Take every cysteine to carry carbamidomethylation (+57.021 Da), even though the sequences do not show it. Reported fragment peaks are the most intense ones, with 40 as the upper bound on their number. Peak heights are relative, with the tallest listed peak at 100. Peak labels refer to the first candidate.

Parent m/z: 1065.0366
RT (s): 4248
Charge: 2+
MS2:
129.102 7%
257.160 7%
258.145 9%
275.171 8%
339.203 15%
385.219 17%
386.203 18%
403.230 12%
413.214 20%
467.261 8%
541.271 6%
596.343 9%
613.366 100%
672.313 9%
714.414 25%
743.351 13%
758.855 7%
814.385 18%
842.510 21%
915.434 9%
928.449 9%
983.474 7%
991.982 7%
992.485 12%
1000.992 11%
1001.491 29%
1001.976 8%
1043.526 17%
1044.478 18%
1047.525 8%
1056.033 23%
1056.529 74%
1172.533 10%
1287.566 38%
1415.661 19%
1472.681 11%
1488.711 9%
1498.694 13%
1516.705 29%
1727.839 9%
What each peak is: 275.171 [y2 +QK], 403.230 [y3 +Q], 613.366 [y5 +PL], 714.414 [y6 +T], 842.510 [y7 +K], 413.214 [b3 +(fo)-IRD], 541.271 [b4 +Q], 672.313 [b5 +M], 743.351 [b6 +A], 814.385 [b7 +A], 915.434 [b8 +T], 1044.478 [b9 +E], 1172.533 [b10 +Q], 1287.566 [b11 +D], 1415.661 [b12 +K], 1516.705 [b13 +T], 758.855 [b13^2], 991.982 [b17^2], 129.102 [y1-H2O], 257.160 [y2-H2O], 258.145 [y2-NH3], 386.203 [y3-NH3], 596.343 [y5-NH3], 1498.694 [b13-H2O], 983.474 [b17-NH3^2], 385.219 [a3], 1488.711 [a13], 1056.033 [precursor-H2O^2], 1056.529 [precursor-NH3^2], 339.203 [PLQ internal], 467.261 [PLQQ internal], 992.485 [b17^2 M+1]
Proposed peptides:
#1 (fo)-IRDQMAATEQDKTPLQQK: likely, 70%
Neutral mass: 2128.059 Da

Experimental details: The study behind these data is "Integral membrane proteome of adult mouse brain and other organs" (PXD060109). Species of origin: Mus musculus. The protease here was trypsin.